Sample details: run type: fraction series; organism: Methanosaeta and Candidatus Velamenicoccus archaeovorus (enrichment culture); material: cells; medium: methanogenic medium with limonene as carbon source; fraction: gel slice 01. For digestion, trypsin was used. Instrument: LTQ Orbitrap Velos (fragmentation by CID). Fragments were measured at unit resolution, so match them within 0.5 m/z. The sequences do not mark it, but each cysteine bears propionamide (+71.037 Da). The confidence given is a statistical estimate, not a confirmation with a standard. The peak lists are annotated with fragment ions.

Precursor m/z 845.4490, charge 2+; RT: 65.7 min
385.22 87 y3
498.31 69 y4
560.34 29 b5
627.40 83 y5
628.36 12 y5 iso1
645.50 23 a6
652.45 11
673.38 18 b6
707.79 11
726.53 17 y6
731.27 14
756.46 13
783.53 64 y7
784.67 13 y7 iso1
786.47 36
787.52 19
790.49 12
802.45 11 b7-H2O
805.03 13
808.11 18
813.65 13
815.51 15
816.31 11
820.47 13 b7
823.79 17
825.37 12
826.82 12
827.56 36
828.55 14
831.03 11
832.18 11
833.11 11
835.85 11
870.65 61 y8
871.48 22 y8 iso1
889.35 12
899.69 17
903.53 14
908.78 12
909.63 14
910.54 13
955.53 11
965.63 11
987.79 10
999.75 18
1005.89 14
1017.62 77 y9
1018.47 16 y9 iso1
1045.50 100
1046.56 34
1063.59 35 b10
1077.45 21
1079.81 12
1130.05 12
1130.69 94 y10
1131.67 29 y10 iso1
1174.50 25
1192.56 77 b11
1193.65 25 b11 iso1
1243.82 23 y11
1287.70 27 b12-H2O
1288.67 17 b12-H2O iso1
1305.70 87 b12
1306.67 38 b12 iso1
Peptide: LDSMILM[+15.9949]SGVELPIR (confidence 99%)
Formula: C73H128N18O23S2
Calculated mass: 1688.8841 Da
Backbone bonds with an ion: 9 of 14
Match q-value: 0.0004
Order not shown by the fragments: L1-M4, P13-R15